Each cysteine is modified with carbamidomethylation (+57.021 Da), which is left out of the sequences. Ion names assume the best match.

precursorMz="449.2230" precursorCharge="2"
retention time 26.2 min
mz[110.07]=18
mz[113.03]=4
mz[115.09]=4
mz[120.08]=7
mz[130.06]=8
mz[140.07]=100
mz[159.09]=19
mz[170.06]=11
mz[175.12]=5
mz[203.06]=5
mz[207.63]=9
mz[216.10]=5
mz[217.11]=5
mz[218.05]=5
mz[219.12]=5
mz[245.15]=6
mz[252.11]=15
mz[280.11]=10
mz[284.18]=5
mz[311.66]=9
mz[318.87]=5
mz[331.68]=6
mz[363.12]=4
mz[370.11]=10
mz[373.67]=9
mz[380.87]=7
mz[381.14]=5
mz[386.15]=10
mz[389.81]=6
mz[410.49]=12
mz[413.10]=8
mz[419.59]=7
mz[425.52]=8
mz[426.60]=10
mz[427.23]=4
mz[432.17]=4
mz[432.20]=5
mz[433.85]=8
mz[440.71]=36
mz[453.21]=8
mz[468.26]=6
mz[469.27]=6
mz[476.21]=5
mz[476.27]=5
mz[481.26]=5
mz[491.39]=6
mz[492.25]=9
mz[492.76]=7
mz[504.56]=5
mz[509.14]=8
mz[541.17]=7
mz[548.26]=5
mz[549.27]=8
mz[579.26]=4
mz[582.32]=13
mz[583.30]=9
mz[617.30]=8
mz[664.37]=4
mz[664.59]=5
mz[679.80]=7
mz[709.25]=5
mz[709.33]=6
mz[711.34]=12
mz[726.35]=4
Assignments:
  175.12 y1 +R
  468.26 y4 +HVG
  582.32 y5 +N
  711.34 y6 +E
  440.71 parent-NH3++
  110.07 immonium H
  159.09 immonium W
Best hit: WENHVGR
Est. probability: 70%

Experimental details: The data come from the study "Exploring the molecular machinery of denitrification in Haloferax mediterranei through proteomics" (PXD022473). The analysed material came from Haloferax mediterranei ATCC 33500. Sample details: strain: R-4 (ATCC 33500); material: membrane fraction (detergent micelles); genotype: wild type; treatment: anaerobic with 50 mM nitrate (denitrifying); time: 6 days anaerobic incubation; medium: 20% salt water with 0.5% yeast extract; extract: Triton X-100 solubilised membrane proteins; method: reversed-phase peptide LC, positive ESI QTOF, Auto MS/MS. Digestion of the proteins employed trypsin. Peptides were fragmented with CID.